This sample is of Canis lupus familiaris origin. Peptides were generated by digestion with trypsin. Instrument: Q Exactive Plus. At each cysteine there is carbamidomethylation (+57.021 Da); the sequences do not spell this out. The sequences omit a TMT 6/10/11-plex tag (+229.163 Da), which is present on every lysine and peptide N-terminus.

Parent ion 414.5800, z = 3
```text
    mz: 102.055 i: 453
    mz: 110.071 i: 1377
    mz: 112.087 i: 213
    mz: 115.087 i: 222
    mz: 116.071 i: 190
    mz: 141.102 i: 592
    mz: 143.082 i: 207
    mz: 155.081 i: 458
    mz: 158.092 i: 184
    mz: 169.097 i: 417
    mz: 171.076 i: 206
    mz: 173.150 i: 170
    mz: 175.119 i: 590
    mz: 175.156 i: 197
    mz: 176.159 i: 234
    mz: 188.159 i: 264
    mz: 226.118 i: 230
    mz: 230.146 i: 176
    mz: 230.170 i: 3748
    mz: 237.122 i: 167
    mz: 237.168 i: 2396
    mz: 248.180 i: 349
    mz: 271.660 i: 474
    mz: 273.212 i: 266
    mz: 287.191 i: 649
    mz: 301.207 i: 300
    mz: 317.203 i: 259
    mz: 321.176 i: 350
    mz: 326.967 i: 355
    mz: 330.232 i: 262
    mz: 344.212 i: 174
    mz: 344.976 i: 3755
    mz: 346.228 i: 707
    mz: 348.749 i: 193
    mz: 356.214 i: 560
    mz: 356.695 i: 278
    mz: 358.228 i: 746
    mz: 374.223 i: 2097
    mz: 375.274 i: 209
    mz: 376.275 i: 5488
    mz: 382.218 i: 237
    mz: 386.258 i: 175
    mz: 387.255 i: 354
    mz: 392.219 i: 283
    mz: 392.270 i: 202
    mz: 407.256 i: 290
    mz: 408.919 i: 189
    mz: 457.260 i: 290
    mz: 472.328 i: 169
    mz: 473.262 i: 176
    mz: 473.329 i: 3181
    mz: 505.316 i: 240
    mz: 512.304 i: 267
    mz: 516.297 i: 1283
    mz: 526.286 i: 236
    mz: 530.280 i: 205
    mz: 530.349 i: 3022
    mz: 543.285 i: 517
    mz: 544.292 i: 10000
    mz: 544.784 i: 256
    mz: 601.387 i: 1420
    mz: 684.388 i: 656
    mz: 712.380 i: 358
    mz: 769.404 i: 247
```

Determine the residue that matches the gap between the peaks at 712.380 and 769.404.
Observed 57.024, residue mass 57.021, matched to glycine (G).

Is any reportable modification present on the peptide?
Yes. Modification entry: deamidation on Q3.

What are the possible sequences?
GAQ[+0.9840]GPAGPK (0.98)

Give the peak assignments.
376.28 (y1), 473.33 (y2), 237.17 (y2 2+), 530.35 (y3), 601.39 (y4), 287.19 (b1), 358.23 (b2), 544.29 (b4), 712.38 (b6), 769.40 (b7), 526.29 (b4-H2O), 330.23 (a2), 516.30 (a4), 684.39 (a6), 141.10 (internal-PA-CO), 155.08 (internal-GP), 169.10 (internal-PA), 226.12 (internal-GPA), 230.17 (tag ion)

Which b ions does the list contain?
b1, b2, b4, b6 and b7.

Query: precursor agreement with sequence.
Taking 414.5800 as the calculated m/z, the error equals 0.0 ppm.